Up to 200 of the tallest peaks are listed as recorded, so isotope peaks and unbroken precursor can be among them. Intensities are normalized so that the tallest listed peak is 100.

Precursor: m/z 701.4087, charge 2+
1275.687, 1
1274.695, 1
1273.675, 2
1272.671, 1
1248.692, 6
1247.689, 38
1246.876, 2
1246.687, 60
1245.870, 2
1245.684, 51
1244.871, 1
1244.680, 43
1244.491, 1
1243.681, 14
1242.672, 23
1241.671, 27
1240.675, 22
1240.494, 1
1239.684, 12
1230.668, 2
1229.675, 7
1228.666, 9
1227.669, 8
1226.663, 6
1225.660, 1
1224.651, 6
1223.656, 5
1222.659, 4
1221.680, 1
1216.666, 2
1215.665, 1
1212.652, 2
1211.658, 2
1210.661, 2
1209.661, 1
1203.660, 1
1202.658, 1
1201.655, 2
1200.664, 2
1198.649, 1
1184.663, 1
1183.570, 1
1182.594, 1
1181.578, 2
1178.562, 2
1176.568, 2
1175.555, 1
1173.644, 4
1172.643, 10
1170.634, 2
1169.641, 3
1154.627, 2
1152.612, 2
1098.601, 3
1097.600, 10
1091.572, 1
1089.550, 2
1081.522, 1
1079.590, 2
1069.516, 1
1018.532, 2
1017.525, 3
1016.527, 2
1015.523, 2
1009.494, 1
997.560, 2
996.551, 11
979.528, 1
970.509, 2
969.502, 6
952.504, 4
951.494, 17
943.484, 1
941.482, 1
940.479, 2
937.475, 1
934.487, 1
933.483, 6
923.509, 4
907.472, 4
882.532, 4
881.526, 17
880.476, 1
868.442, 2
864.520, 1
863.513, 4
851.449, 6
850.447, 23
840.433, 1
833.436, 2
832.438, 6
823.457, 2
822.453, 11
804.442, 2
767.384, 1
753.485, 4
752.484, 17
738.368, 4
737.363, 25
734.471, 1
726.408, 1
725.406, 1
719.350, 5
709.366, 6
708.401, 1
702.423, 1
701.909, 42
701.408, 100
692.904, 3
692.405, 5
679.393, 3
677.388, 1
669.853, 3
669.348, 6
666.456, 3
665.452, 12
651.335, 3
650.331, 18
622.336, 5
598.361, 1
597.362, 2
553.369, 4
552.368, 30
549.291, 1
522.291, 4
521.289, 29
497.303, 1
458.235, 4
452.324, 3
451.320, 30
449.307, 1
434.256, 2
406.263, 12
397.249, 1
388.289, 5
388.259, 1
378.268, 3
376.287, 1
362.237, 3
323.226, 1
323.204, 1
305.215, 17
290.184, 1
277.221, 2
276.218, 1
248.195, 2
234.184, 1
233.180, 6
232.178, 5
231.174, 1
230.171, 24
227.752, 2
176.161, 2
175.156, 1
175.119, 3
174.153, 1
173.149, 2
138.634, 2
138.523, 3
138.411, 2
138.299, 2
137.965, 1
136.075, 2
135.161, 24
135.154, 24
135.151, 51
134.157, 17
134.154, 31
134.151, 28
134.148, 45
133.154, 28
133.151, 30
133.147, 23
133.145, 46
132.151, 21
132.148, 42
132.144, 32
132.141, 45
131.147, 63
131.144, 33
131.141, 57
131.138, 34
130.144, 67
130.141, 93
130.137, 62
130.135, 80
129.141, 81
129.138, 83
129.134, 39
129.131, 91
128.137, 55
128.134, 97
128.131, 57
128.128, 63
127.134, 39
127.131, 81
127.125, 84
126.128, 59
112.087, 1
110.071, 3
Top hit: [+304.2071]-TDESLTK[+304.2071] - very strong, 99%
Chemical formula: C48[13C]14H106N10[15N]4O21
Precursor error: +1.5 ppm
Matched intensity: 80%
Source protein: Chromodomain-helicase-DNA-binding protein 8 (CHD8, Q9HCK8)
Taxon: Homo sapiens
Measured neutral mass: 1400.803 Da
Residues whose order the peaks leave open: none
Matched peaks:
mz,ion
126.128,reporter ion
127.125,reporter ion
127.131,reporter ion
127.134,reporter ion
128.128,reporter ion
128.131,reporter ion
128.134,reporter ion
128.137,reporter ion
129.131,reporter ion
129.134,reporter ion
129.138,reporter ion
129.141,reporter ion
130.135,reporter ion
130.137,reporter ion
130.141,reporter ion
130.144,reporter ion
131.138,reporter ion
131.141,reporter ion
131.144,reporter ion
131.147,reporter ion
132.141,reporter ion
132.144,reporter ion
132.148,reporter ion
132.151,reporter ion
133.145,reporter ion
133.147,reporter ion
133.151,reporter ion
133.154,reporter ion
134.148,reporter ion
134.151,reporter ion
134.154,reporter ion
134.157,reporter ion
135.151,reporter ion
135.154,reporter ion
135.161,reporter ion
305.215,tag ion
378.268,a1+
406.263,b1+
451.320,y1+
452.324,y1+ isotope
521.289,b2+
522.291,b2+ isotope
552.368,y2+
553.369,y2+ isotope
622.336,a3+
650.331,b3+
651.335,b3+ isotope
665.452,y3+
666.456,y3+ isotope
692.405,p-H2O++
692.904,p-H2O++ isotope
701.408,p++
701.909,p++ isotope
709.366,a4+
719.350,b4-H2O+
734.471,y4-H2O+
737.363,b4+
738.368,b4+ isotope
752.484,y4+
753.485,y4+ isotope
822.453,a5+
823.457,a5+ isotope
832.438,b5-H2O+
833.436,b5-H2O+ isotope
850.447,b5+
851.449,b5+ isotope
863.513,y5-H2O+
864.520,y5-H2O+ isotope
881.526,y5+
882.532,y5+ isotope
933.483,b6-H2O+
934.487,b6-H2O+ isotope
951.494,b6+
952.504,b6+ isotope
979.528,y6-NH3+
996.551,y6+
997.560,y6+ isotope

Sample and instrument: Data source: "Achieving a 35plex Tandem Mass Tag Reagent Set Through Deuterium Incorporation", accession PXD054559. organism=Homo sapiens. Sample conditions: material: cells. The proteins were cleaved with trypsin. Ions fragmented via HCD.